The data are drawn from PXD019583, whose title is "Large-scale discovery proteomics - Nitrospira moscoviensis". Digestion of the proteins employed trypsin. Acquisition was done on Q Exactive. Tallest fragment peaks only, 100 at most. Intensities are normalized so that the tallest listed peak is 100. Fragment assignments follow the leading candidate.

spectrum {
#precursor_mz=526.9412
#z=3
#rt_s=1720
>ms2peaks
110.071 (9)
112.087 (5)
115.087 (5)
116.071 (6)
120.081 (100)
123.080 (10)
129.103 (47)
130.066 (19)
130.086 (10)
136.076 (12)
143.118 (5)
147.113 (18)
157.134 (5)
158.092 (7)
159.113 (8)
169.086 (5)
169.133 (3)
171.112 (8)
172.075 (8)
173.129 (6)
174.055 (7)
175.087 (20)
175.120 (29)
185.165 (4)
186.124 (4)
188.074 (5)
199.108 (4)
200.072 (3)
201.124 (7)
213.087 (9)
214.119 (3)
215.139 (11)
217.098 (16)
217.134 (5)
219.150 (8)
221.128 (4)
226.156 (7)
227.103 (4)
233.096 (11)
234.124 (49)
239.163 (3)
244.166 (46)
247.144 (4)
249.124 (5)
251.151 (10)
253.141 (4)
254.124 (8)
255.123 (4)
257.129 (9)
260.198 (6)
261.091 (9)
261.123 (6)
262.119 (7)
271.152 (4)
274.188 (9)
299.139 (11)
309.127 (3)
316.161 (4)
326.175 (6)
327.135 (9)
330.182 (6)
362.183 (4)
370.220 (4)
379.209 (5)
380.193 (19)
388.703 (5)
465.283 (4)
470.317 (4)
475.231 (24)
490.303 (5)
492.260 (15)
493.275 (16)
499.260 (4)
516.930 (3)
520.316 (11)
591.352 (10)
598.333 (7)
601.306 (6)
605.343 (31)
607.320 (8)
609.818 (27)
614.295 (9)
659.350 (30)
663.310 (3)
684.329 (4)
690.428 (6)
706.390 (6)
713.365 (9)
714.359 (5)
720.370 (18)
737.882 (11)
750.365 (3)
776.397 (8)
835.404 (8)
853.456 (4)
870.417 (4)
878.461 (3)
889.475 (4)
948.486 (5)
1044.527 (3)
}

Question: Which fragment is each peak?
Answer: y1 +R at 175.120, y2 +V at 274.188, y3 +W[Dioxidation] at 492.260, y4 +I at 605.343, y5 +D at 720.370, y6 +D at 835.404, y7 +I at 948.486, y9^2+ +NR at 609.818, y10^2+ +V at 659.350, b2 +NF at 262.119, b4 +VN at 475.231, y1-NH3 at 158.092, y9-NH3^2+ at 601.306, a2 at 234.124, int(VNR) at 370.220, Imm-R-NH3 at 112.087, Imm-F at 120.081

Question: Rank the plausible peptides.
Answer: {"NFVNRIDDIW[Dioxidation]VR": 0.90}

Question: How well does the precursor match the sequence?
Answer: Error +4.3 ppm vs. calculated m/z 526.9390.

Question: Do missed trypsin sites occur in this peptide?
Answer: It contains 1, located after R5.

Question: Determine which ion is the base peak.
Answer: Identity of m/z 120.081: Imm-F - the immonium ion of phenylalanine.

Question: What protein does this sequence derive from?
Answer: Putative Nitrite oxidoreductase, cytochrome c containing membrane subunit (NITMOv2_3640, A0A0K2GHE3), residues 347 to 358.